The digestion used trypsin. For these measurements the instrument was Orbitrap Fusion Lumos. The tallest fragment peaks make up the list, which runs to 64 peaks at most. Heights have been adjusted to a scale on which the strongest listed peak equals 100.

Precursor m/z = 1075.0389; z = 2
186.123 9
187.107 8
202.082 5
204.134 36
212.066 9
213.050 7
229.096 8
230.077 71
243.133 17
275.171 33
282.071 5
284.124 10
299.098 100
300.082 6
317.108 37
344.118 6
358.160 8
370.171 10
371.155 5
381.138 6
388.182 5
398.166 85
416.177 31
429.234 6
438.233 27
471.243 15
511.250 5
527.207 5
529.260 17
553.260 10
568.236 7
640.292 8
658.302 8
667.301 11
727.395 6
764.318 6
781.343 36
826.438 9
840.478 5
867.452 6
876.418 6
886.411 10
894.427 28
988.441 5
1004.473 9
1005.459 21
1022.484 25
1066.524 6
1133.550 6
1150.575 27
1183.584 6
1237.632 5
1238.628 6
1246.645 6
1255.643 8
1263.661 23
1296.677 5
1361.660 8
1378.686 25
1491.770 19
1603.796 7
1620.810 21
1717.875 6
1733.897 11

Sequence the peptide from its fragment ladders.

Precursor (2+) at m/z 1075.0389: neutral mass 2148.063 Da.

For the y series, read from the C-terminus and start from water plus a proton (19.018):
y2 204.134: +185.116 = perhaps G + K (order unknown)
y3 275.171: +71.037 = A
y4 438.233: +163.062 = Y
y5 553.260: +115.027 = D
y6 667.301: +114.041 = N
y7 781.343: +114.042 = N
y8 894.427: +113.084 = L/I
y9 1022.484: +128.057 = Q
y10 1150.575: +128.091 = K
y11 1263.661: +113.086 = L/I
y12 1378.686: +115.025 = D
y13 1491.770: +113.084 = L/I
y14 1620.810: +129.040 = E
y15 1733.897: +113.087 = L/I
Last y ion to MH+: 415.17 = an unresolved gap

b series, read from the N-terminus, starting from a proton (1.007):
b2 230.077: +229.070 = perhaps D + N (order unknown)
b3 317.108: +87.031 = S
b4 416.177: +99.069 = V
b5 529.260: +113.083 = L/I
b6 658.302: +129.042 = E
b8 886.411: +228.109 = perhaps D + L/I, or E + V, or M + P (order unknown)
b 1255.643: +369.232 = an unresolved gap

Putting the steps together: (229.070 Da)SVLELDLKQLNNDYA(185.116 Da). This is not a full sequence. L = Leu or Ile.

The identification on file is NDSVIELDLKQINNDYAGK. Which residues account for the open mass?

229.070: ND, 229.070 by calculation
185.116: GK, 185.116 by calculation
The peptide's calculated mass is 2148.070 Da.

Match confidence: secure, 99%
Peak annotations: 204.134 -> y2, 275.171 -> y3, 438.233 -> y4, 553.260 -> y5, 667.301 -> y6, 781.343 -> y7, 894.427 -> y8, 1022.484 -> y9, 1150.575 -> y10, 1263.661 -> y11, 1378.686 -> y12, 1491.770 -> y13, 1620.810 -> y14, 1733.897 -> y15, 867.452 -> y15^2, 230.077 -> b2, 317.108 -> b3, 416.177 -> b4, 529.260 -> b5, 658.302 -> b6, 886.411 -> b8, 1255.643 -> b11, 186.123 -> y2-H2O, 187.107 -> y2-NH3, 764.318 -> y7-NH3, 876.418 -> y8-H2O, 1004.473 -> y9-H2O, 1005.459 -> y9-NH3, 1133.550 -> y10-NH3, 1246.645 -> y11-NH3, 1361.660 -> y12-NH3, 1603.796 -> y14-NH3, 212.066 -> b2-H2O, 213.050 -> b2-NH3, 299.098 -> b3-H2O, 300.082 -> b3-NH3, 398.166 -> b4-H2O, 511.250 -> b5-H2O, 640.292 -> b6-H2O, 1237.632 -> b11-H2O, 1238.628 -> b11-NH3, 202.082 -> a2, 388.182 -> a4, 1066.524 -> precursor-NH3^2, 243.133 -> int IE, 344.118 -> int NND, 358.160 -> int ELD, 429.234 -> int SVIE, 471.243 -> int IELD